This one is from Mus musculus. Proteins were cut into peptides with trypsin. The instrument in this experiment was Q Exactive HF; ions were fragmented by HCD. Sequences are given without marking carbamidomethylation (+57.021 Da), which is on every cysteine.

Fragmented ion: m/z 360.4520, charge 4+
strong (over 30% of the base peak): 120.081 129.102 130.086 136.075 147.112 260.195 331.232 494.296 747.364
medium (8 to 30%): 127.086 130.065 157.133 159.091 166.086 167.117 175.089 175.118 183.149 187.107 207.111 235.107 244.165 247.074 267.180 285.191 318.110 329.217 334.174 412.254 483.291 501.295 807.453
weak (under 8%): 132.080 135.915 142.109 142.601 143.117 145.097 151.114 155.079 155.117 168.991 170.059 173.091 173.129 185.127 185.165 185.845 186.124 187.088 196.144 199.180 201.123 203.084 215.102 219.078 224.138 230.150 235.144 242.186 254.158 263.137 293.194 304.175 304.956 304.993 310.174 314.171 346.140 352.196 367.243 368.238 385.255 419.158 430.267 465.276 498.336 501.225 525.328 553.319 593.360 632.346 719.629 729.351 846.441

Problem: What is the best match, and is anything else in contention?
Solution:
  KTVTAMDVVYALK (near certain, 99%)

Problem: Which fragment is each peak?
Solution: [(129.10, "y1-18"), (130.09, "y1-17"), (136.08, "immonium Y"), (145.10, "int(TA-28)"), (147.11, "y1"), (155.08, "int(TA-18)"), (157.13, "int(AL-28)"), (173.09, "int(TA)"), (173.13, "int(TV-28)"), (175.09, "int(AM-28)"), (185.13, "int(AL)"), (187.11, "int(DV-28)"), (201.12, "int(TV)"), (203.08, "int(AM)"), (207.11, "int(YA-28)"), (215.10, "int(DV)"), (219.08, "int(MD-28)"), (230.15, "b2"), (235.11, "int(YA)"), (235.14, "int(VY-28)"), (242.19, "y2-18"), (247.07, "int(MD)"), (260.20, "y2"), (263.14, "int(VY)"), (314.17, "int(DVV)"), (318.11, "int(AMD)"), (329.22, "b3"), (331.23, "y3"), (334.17, "int(VYA)"), (346.14, "int(MDV)"), (412.25, "b4-18"), (419.16, "int(TAMD)"), (430.27, "b4"), (483.29, "b5-18"), (494.30, "y4"), (501.30, "b5"), (593.36, "y5"), (632.35, "b6"), (729.35, "b7-18"), (747.36, "b7"), (807.45, "y7"), (846.44, "b8")]

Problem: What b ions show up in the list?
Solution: b2, b3, b4, b5, b6, b7 and b8.

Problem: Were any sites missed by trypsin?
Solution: Missed sites: 1, after K1.

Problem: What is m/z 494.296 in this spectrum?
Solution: Ion y4 is the peak at m/z 494.296: the last 4 residues (YALK), charge 1+.